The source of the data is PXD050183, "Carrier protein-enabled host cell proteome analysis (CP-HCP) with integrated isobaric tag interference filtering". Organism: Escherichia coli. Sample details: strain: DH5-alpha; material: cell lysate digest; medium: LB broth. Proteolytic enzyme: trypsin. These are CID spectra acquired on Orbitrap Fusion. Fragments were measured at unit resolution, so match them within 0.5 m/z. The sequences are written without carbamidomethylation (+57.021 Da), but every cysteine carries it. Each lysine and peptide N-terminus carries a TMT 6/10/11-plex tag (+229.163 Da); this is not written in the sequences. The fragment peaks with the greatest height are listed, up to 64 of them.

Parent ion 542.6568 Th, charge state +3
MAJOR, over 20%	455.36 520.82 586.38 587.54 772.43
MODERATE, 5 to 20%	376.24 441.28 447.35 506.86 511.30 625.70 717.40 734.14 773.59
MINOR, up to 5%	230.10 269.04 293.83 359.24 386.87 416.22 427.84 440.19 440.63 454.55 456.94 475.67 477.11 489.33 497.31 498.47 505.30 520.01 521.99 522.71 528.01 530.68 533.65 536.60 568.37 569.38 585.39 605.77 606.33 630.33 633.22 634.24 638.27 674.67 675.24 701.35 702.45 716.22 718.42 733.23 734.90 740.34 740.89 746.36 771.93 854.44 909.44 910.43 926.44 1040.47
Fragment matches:
293.83	y3^2
376.24	y1
416.22	b2
427.84	y5^2
455.36	b7^2
520.82	b8^2
586.38	y3
587.54	y3 iso1
605.77	y9^2
701.35	b5
702.45	b5 iso1
717.40	y4
718.42	y4 iso1
772.43	b6
773.59	b6 iso1
854.44	y5
909.44	b7
910.43	b7 iso1
1040.47	b8
Putative peptide: ADTIAAHMPLK
How sure: confident
Next best: none
Elemental formula: C67[13C]8H126N16[15N]2O19S; Calculated mass: 1624.9376 Da; Error: +6.7 ppm; Explained intensity: 74%; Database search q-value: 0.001; Taxon: Escherichia coli; Neutral mass: 1624.949 Da; Peptide ends: one end was not made by the enzyme